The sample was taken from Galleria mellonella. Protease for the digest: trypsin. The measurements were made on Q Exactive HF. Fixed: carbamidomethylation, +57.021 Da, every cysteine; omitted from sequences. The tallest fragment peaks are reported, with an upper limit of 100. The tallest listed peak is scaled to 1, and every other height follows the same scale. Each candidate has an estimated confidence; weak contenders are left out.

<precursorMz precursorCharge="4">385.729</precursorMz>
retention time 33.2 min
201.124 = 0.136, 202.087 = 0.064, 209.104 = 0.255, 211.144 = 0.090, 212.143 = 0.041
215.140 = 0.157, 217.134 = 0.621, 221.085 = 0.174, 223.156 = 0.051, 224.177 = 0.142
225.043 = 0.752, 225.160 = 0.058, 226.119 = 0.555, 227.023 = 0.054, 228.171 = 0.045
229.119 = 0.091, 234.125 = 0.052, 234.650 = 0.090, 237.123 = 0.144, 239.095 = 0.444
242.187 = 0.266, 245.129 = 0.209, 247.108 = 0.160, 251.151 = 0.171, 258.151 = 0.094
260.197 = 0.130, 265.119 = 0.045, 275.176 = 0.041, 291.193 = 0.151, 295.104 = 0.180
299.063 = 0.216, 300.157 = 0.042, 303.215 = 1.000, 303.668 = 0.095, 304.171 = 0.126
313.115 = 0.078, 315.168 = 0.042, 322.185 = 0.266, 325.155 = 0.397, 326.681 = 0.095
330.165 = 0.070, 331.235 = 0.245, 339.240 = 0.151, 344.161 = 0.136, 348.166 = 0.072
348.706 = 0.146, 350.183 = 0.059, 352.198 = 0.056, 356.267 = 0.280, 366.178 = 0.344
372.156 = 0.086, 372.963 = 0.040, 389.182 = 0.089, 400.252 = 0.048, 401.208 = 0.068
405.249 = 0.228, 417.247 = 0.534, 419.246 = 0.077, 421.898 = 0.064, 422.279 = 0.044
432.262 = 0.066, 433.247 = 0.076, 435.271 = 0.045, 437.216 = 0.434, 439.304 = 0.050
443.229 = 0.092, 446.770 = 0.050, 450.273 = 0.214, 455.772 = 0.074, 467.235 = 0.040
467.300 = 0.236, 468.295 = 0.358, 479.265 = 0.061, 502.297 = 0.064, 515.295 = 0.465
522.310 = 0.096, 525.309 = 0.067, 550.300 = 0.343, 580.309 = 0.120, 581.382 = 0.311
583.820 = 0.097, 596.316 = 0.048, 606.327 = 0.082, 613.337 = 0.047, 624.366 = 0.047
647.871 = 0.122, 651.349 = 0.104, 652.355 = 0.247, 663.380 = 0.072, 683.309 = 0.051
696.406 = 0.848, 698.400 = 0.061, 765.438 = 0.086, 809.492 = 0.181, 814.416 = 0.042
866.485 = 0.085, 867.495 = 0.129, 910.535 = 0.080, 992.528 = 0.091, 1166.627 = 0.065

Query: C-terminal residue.
Lysine (K).

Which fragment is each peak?
260.197,y2
331.235,y3
468.295,y4
234.650,y4²⁺
581.382,y5
291.193,y5²⁺
696.406,y6
348.706,y6²⁺
809.492,y7
405.249,y7²⁺
910.535,y8
455.772,y8²⁺
242.187,b2
339.240,b3
467.300,b4
446.770,y8-H2O²⁺
224.177,b2-H2O
225.160,b2-NH3
450.273,b4-NH3
613.337,b5-NH3
439.304,a4
330.165,TLD internal
366.178,DLH internal
389.182,PQY internal
435.271,LHAI internal
437.216,DLHA internal
479.265,LDLH internal

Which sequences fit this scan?
KLPQYTLDLHAIK (almost certain)
Probably co-isolated: GLPFPIKGEITIHPDKR/5 at m/z 384.43, with y2 303.215, y4 515.295, y5 652.355, y6 765.438, y7 866.485